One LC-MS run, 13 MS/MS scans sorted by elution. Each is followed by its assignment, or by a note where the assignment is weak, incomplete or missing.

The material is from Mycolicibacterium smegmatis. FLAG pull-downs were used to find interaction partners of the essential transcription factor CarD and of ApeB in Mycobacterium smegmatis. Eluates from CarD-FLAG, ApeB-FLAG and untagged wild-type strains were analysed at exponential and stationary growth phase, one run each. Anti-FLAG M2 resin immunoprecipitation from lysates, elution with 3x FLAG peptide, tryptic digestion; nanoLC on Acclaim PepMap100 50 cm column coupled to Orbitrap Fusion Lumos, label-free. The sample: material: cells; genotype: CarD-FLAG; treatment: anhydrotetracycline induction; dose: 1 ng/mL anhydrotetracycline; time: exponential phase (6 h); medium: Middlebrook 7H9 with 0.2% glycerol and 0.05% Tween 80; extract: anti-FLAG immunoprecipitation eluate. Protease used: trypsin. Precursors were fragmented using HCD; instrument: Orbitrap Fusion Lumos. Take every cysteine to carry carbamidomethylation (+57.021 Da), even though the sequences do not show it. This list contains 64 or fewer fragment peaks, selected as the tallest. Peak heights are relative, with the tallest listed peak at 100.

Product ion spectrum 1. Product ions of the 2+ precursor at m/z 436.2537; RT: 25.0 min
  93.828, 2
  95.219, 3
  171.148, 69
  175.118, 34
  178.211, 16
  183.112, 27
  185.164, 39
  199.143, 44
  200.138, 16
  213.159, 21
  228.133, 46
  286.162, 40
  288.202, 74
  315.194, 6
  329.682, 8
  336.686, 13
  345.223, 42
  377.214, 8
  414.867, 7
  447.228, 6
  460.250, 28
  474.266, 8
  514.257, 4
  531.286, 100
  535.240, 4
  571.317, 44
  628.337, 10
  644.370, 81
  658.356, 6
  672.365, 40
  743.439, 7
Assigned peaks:
  175.118 y1 +R
  345.223 y3 +VA
  460.250 y4 +D
  531.286 y5 +A
  644.370 y6 +L
  743.439 y7 +V
  228.133 b3 +GAV
  514.257 y5-NH3
  200.138 a3
  185.164 internal VL-CO
  213.159 internal VL
Top candidate: GAVLADVAR
Confidence in the match: fairly confident, 95%
Close rivals: none found
Modified residues: none; Precursor error: +0.6 ppm; Explained intensity: 49%; Protein: DoxX (MSMEI_3172, I7FDP6); Stretches of unproven order: G1-A2, V7-A8

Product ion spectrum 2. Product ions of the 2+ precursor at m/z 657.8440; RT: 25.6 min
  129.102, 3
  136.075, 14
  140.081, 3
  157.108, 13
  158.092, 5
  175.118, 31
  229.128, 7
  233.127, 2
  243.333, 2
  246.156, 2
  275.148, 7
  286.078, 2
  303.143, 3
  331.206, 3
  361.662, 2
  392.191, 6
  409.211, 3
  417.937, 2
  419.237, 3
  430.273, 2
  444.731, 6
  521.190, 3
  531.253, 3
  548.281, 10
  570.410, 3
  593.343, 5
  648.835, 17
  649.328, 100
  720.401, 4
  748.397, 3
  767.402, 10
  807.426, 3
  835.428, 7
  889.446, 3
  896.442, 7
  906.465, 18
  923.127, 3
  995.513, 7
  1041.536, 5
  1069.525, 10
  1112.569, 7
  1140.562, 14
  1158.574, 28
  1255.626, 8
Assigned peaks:
  175.118 y1 +R
  246.156 y2 +A
  767.402 y7
  896.442 y8 +E
  995.513 y9 +V
  1158.574 y10 +Y
  419.237 b3 +RYV
  548.281 b4 +E
  748.397 b6 +SL
  835.428 b7 +S
  906.465 b8 +A
  1069.525 b9 +Y
  1140.562 b10 +A
  157.108 y1-H2O
  158.092 y1-NH3
  229.128 y2-NH3
  392.191 y3-NH3
  303.143 b2-NH3
  531.253 b4-NH3
  409.211 b7-H2O^2+
  889.446 b8-NH3
  444.731 b8-H2O^2+
  720.401 a6
  1041.536 a9
  1112.569 a10
  648.835 precursor-H2O^2+
  649.328 precursor-NH3^2+
  136.075 imm(Y)
Top candidate: RYVESLSAYAR
Confidence in the match: confident, 99%
Close rivals: none found
Modified residues: none; Precursor error: +0.5 ppm; Explained intensity: 87%; Protein: UvrABC system protein A (uvrA, A0QYW4); Stretches of unproven order: S5-L6

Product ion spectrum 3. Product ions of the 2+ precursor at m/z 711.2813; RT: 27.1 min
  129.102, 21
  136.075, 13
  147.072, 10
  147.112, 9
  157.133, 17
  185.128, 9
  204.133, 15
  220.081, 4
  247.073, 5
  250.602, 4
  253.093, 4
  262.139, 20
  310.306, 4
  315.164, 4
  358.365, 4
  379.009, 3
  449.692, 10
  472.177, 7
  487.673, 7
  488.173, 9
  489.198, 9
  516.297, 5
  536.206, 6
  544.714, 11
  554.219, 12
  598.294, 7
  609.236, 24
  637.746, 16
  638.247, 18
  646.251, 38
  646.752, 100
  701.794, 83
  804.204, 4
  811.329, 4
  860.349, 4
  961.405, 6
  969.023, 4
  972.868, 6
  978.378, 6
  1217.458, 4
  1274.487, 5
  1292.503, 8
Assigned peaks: nothing assigned
Top candidate: unknown

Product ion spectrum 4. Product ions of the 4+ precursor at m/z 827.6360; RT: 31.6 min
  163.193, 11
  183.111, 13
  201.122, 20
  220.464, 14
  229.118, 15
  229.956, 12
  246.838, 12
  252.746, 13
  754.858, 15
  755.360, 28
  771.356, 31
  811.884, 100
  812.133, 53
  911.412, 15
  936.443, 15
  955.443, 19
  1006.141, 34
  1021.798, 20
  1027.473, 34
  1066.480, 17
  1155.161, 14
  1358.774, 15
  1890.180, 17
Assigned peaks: nothing assigned
Top candidate: no confident match

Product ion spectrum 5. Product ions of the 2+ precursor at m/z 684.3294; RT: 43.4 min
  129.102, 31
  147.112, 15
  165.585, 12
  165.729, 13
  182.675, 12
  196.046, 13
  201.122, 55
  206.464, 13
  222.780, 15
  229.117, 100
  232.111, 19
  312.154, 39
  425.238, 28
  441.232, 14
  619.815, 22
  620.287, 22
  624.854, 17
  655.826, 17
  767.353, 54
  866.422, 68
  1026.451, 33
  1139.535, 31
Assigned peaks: nothing assigned
Top candidate: not identified

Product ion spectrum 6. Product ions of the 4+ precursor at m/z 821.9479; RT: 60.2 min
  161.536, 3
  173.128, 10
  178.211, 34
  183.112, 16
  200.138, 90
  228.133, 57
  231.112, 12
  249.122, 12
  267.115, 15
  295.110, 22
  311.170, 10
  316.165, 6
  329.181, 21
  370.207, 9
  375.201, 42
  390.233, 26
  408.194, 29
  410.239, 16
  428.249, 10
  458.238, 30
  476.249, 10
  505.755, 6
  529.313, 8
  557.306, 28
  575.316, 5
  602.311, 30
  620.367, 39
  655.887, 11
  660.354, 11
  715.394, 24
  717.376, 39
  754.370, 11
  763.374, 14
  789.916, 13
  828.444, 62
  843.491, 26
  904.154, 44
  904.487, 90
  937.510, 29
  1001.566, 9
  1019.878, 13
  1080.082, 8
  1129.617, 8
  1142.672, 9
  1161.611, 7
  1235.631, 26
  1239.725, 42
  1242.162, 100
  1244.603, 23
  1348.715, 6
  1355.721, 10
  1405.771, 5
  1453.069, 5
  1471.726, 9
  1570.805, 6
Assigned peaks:
  390.233 y4
  602.311 y6 +PD
  715.394 y7 +L
  843.491 y8 +K
  1142.672 y11 +TVV
  1239.725 y12 +P
  620.367 y12^2+
  655.887 y13^2+ +A
  1242.162 y23^2+
  828.444 y23^3+
  1355.721 y26^2+ +GAV
  904.154 y26^3+
  1019.878 y29^3+ +FTV
  228.133 b2 +NL
  375.201 b3 +F
  476.249 b4 +T
  575.316 b5 +V
  458.238 b4-H2O
  557.306 b5-H2O
  200.138 a2
  231.112 internal FT-H2O
  249.122 internal FT
  329.181 internal TVGA
  904.487 y26^3+ iso1
Top candidate: NLFTVGAVPEVARPWSSYAPTVVKLPDGSVK
Confidence in the match: fairly confident, 90%
Close rivals: none found
Modified residues: none; Precursor error: +0.6 ppm; Explained intensity: 66%; Protein: Fatty acid synthase (MSMEI_4637, I7GCU8); Stretches of unproven order: N1-L2, G6-V8, P9-Y18, T21-V23, P26-D27, G28-K31

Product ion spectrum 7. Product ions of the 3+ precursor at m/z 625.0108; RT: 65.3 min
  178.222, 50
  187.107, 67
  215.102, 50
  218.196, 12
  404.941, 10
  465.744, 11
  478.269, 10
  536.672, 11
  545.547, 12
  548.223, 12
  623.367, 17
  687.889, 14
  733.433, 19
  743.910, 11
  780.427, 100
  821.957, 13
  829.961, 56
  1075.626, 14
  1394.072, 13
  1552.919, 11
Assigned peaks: nothing assigned
Top candidate: no reliable match

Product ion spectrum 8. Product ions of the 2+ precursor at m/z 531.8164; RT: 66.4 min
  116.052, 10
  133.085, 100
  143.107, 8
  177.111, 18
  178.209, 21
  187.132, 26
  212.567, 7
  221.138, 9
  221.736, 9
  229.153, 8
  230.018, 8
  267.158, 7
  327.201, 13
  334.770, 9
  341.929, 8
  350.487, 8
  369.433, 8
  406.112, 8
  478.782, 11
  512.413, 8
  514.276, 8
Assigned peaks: nothing assigned
Top candidate: unassigned

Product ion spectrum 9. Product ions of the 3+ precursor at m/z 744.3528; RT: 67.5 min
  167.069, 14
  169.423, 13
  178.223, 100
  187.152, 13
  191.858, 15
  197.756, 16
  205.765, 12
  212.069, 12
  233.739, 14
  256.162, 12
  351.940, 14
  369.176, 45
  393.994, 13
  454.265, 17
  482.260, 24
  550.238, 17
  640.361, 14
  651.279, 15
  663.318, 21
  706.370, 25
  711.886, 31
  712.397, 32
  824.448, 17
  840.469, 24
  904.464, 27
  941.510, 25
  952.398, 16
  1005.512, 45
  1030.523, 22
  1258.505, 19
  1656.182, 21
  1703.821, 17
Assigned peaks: nothing assigned
Top candidate: unidentified

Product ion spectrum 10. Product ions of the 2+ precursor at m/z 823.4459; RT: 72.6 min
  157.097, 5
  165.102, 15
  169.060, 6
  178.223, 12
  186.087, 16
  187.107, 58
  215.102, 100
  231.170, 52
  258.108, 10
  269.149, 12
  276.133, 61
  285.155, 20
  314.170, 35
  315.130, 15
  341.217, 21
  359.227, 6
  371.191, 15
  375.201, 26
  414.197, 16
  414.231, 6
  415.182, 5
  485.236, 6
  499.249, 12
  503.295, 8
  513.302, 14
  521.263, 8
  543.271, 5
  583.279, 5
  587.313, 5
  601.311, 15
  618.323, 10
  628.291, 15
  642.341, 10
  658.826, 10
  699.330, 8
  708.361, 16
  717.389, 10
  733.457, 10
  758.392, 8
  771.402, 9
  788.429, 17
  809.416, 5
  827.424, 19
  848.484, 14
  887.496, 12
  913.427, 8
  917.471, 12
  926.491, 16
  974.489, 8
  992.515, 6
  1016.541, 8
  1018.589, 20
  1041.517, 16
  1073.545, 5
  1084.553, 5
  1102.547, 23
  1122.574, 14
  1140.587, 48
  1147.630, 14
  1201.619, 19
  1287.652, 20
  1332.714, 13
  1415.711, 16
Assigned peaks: nothing assigned
Top candidate: not identified

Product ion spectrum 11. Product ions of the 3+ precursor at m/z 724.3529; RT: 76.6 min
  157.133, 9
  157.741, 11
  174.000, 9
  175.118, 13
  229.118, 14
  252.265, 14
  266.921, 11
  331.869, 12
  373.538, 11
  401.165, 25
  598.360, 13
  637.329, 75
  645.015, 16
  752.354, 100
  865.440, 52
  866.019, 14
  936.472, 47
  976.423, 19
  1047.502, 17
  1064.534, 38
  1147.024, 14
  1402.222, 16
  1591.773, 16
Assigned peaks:
  175.118 y1 +R
  637.329 y5
  752.354 y6 +D
  865.440 y7 +L
  936.472 y8 +A
  1064.534 y9 +Q
  229.118 b2 +LD
  401.165 b4 +GD
  1047.502 y9-NH3
  976.423 b9-H2O
Top candidate: LDGDLYESTIQALDGLYER
Confidence in the match: confident, 99%
Close rivals: none found
Modified residues: none; Precursor error: -2.8 ppm; Explained intensity: 71%; Stretches of unproven order: L1-D2, G3-D4, L5-I10, G15-E18

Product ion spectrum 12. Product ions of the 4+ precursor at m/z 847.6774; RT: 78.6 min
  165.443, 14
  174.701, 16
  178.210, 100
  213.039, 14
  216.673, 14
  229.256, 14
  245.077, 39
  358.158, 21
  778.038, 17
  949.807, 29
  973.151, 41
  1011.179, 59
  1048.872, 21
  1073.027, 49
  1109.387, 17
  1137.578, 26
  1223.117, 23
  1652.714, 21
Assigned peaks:
  1073.027 y17^2+
  1223.117 y20^2+ +TAK
  973.151 y25^3+
  245.077 b2 +DE
  358.158 b3 +I
Top candidate: DEIIAAMAQTAKPYFGDVAEMTYLQWLRR
Confidence in the match: tentative, 60%
Close rivals: none found

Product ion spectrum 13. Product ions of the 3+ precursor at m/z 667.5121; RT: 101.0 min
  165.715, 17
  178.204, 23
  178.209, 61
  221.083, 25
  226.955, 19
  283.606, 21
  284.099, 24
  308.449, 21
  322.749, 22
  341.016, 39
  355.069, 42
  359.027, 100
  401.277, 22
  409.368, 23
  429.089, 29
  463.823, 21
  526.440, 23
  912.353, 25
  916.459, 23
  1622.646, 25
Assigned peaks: nothing assigned
Top candidate: no peptide assigned